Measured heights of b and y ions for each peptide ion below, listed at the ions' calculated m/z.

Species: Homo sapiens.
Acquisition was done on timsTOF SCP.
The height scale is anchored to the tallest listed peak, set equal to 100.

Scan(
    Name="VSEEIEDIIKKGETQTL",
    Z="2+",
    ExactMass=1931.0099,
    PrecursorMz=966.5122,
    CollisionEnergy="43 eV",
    mz=[361.208,558.277,648.320,776.415,802.346,904.510,915.431],
    intensity=[100,80,57,52,82,80,73],
    ann=["y3","b5","y6","y7","b7","y8","b8"]
)

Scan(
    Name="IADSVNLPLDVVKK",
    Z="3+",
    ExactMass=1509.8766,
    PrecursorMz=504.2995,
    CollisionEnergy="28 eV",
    mz=[374.276,399.758,588.372,699.404,701.456,713.383,798.508],
    intensity=[66,100,43,70,40,99,38],
    ann=["y3","y7²⁺","y5","y13²⁺","y6","b7","y7"]
)

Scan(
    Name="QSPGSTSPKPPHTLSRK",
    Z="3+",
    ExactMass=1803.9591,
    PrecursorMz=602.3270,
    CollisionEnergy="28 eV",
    mz=[216.098,370.172,371.222,468.275,503.330,580.849,604.378,624.365,674.888,741.437,746.915,795.442,838.958,935.542],
    intensity=[84,69,100,86,53,79,53,76,65,49,56,63,76,61],
    ann=["b2","b4","y6²⁺","y8²⁺","y4","y10²⁺","y5","y11²⁺","y12²⁺","y6","y14²⁺","y15²⁺","y16²⁺","y8"]
)

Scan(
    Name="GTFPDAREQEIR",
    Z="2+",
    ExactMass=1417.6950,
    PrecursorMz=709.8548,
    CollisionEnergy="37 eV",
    mz=[288.203,306.145,417.246,545.304,674.347,745.363,874.405,901.485,1131.506,1244.591],
    intensity=[100,39,45,49,41,44,31,34,52,20],
    ann=["y2","b3","y3","y4","y5","b7","b8","y7","b10","b11"]
)